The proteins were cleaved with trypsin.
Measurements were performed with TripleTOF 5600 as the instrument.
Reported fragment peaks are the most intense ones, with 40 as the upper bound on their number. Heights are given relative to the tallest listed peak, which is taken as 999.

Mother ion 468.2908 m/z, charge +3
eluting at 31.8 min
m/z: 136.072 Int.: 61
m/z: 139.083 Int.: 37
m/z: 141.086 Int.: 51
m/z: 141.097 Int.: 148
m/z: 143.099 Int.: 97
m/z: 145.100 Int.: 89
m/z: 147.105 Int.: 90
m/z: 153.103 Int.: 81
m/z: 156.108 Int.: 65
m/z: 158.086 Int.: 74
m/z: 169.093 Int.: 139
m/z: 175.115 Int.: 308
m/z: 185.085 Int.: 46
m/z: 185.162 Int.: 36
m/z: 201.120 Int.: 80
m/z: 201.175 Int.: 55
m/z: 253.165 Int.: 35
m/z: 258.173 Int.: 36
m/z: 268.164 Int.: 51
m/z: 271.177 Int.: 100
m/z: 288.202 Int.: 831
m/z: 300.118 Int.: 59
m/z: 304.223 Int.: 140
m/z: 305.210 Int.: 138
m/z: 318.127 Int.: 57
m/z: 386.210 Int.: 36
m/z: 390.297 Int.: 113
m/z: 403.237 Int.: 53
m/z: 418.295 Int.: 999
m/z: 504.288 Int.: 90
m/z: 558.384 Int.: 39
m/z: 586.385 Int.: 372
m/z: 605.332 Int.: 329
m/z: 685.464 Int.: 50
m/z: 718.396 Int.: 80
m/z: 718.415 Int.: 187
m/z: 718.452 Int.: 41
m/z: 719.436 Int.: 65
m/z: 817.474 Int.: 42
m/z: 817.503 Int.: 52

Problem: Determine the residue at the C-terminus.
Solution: Arginine, R.

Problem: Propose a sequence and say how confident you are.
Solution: (itraq8)-LPAVITTDLR
Assignment confidence: confident

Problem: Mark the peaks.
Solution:
b1: 418.295
y2: 288.202
b3: 586.385
y5: 605.332
y6: 718.415
a1: 390.297
y2-NH3: 271.177
y3: 403.237
int PAV: 268.164
b4: 685.464
y7: 817.474
a3: 558.384
y3-NH3: 386.210

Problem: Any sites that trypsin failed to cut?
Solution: Missed sites: 0.

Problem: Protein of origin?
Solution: Electron transfer flavoprotein alpha/beta-subunit N-terminal domain-containing protein (Ahy_B09g098079, A0A444XQN2), residues 238 to 247 (other genes whose proteins hold it: 2).

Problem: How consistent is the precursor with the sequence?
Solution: Since the calculated m/z is 468.2905, the error works out to +0.5 ppm.

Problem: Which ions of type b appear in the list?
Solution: b1, b3 and b4.